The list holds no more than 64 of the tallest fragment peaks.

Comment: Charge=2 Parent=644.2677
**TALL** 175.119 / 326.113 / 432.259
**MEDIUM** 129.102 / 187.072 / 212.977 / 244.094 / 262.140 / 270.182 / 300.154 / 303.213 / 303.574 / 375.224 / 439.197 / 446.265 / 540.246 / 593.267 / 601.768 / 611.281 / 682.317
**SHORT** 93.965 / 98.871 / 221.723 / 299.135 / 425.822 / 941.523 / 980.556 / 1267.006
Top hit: GEGM[Oxidation]SQAATIC[Trioxidation]R (good, 90%)
Mods: oxidation on M4 and trioxidation on C11
Error: -1.7 ppm
Share of listed intensity explained: 57%
Bonds covered: 8 of 11
Order not fixed by the main ion series: G1-E2, M4-Q6
Marked peaks:
y2 326.11
y1 175.12
y3 439.20
y6 682.32
y4 540.25
y5 611.28
b3 244.09
b2 187.07
y5-H2O 593.27

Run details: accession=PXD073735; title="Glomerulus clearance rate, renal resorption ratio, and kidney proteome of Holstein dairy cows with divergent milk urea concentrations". Sample from Bos taurus. Sample conditions: strain: German Holstein; material: kidney cortex and medulla; medium: total mixed ration, 15% crude protein. The digestion used trypsin. Data acquired on Q Exactive HF.